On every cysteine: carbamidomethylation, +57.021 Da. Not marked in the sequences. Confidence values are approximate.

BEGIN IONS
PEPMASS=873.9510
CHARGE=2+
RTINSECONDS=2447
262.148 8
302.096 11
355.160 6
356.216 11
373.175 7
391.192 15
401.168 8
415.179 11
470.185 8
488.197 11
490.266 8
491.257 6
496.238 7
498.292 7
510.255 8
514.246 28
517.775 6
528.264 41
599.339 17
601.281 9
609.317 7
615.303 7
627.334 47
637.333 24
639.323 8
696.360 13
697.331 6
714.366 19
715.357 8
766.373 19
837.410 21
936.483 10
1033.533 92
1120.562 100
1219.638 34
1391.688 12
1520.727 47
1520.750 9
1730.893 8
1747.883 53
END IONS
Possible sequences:
- IIEGDVSPVAEFVESR | 0.99
Modifications: none | Elemental formula: C77H123N19O27 | Theoretical neutral mass: 1745.8836 Da | Error: +2.2 ppm | Protein's organism: Caulobacter vibrioides | Precursor neutral mass: 1745.887 Da | Stretches of unproven order: G4-D5, S15-R16
Fragment annotation: y2 = 262.148 | int(EGD) = 302.096 | b3 = 356.216 | y3 = 391.192 | int(EGDV) = 401.168 | int(IEGD) = 415.179 | y4 = 490.266 | b5-H2O = 510.255 | b5 = 528.264 | a6 = 599.339 | b6-H2O = 609.317 | b6 = 627.334 | y5 = 637.333 | b7-H2O = 696.360 | b7 = 714.366 | y6 = 766.373 | y7 = 837.410 | y8 = 936.483 | y9 = 1033.533 | y10 = 1120.562 | y11 = 1219.638 | y13 = 1391.688 | y14 = 1520.727

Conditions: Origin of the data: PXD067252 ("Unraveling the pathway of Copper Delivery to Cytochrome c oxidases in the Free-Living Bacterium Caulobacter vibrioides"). The sample under study is from Caulobacter vibrioides NA1000. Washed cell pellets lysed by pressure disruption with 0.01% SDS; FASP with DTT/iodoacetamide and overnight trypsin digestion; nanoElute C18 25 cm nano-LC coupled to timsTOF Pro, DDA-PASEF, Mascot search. Digestion: trypsin. Mass spectrometer: timsTOF Pro.